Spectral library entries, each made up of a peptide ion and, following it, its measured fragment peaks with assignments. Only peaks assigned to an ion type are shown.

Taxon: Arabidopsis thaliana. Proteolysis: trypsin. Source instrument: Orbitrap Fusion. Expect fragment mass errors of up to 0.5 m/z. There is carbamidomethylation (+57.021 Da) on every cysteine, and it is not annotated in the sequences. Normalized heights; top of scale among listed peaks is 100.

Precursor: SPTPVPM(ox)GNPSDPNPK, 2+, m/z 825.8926
129.10 18 y1-H2O
157.18 9 a2
185.05 15 b2
226.17 8 y2-H2O
244.26 39 y2
286.19 16 b3
340.25 8 y3-H2O
383.08 8 b4
454.41 17 y9-H2O^2 or a5
455.30 100 y4
456.36 23 y4+i
482.27 30 b5
483.33 11 b5+i
585.36 52 y11^2
683.61 47 y13^2
698.46 21 a7
816.81 37 precursor-H2O^2
1169.57 60 y11
1170.67 35 y11+i
1196.67 34 b12
1197.67 21 b12+i
1268.74 8 y12
Confidence: almost certain, 99%

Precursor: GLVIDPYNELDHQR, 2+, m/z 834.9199
136.15 9 imm Y
143.23 14 a2
171.23 23 b2
175.18 16 y1
270.29 75 b3
286.24 8 y2-NH3
303.33 9 y2
355.27 10 a4
383.38 10 b4
440.36 22 y3
441.43 8 y3+i
498.37 8 b5
555.34 9 y4
577.49 10 b6-H2O or y9-H2O^2
586.34 56 y9^2
644.05 26 y10^2
668.43 8 y5
700.62 27 y11^2
797.47 13 y6
911.54 15 y7
912.57 9 y7+i
973.60 8 a9
1074.64 12 y8
1171.65 100 y9
1172.67 63 y9+i
1286.71 42 y10
1287.69 28 y10+i
1399.76 19 y11
1400.73 11 y11+i
Confidence: almost certain, 99%

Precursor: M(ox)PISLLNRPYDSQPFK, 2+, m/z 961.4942
129.15 16 y1-H2O
147.16 15 y1
217.13 10 a2
245.23 20 b2
294.31 9 y2
358.24 19 b3
373.35 10 y3-H2O
391.35 100 y3
392.38 25 y3+i
502.32 10 y4-NH3
588.37 8 y5-H2O
606.41 64 y5
607.46 28 y5+i
721.37 17 y6
783.20 17 y13^2
839.67 14 y14^2
952.87 71 precursor-H2O^2
1137.69 13 y9
1201.73 8 b10
1251.76 12 y10
1316.79 34 b11
1317.77 31 b11+i
1531.91 27 b13
1532.94 27 b13+i
Confidence: almost certain, 99%

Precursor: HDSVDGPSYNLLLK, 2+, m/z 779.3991
129.09 41 y1-H2O
136.16 38 imm Y
147.16 40 y1
253.14 100 b2
260.24 28 y2
340.17 18 b3
373.30 22 y3
421.28 17 b4-H2O
439.29 21 b4
536.21 13 b5-H2O
536.99 20 b10^2
554.33 54 b5
593.47 38 b11^2
600.49 14 y5
611.30 22 b6
770.28 76 precursor-H2O^2
947.57 22 y8
958.58 14 b9
1004.67 57 y9
1005.65 28 y9+i
1072.50 23 b10
1119.71 37 y10
1120.76 21 y10+i
1185.59 30 b11
1186.64 21 b11+i
1218.76 14 y11
1298.71 26 b12
1299.72 22 b12+i
1305.83 59 y12
1306.84 44 y12+i
1411.81 14 b13
1412.83 13 b13+i
1420.86 30 y13
1421.76 19 y13+i
Confidence: almost certain, 99%

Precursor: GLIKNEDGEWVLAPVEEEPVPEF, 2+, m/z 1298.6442
295.12 4 y2
374.25 7 y3-H2O
392.29 100 y3
393.23 13 y3+i
588.38 26 y5
589.43 10 y5+i
655.35 10 b6
717.39 4 y6
770.62 6 b7
827.47 5 b8
956.57 6 b9
1142.68 9 b10
1171.61 23 y10
1172.64 20 y10+i
1241.72 12 b11
1242.67 17 y11
1243.69 8 y11+i
1354.87 14 b12
1355.89 14 y12
1356.83 4 y12+i
1407.84 5 b13-H2O
1408.70 4 b13-H2O+i
1425.83 36 b13
1426.94 23 b13+i
Confidence: almost certain, 99%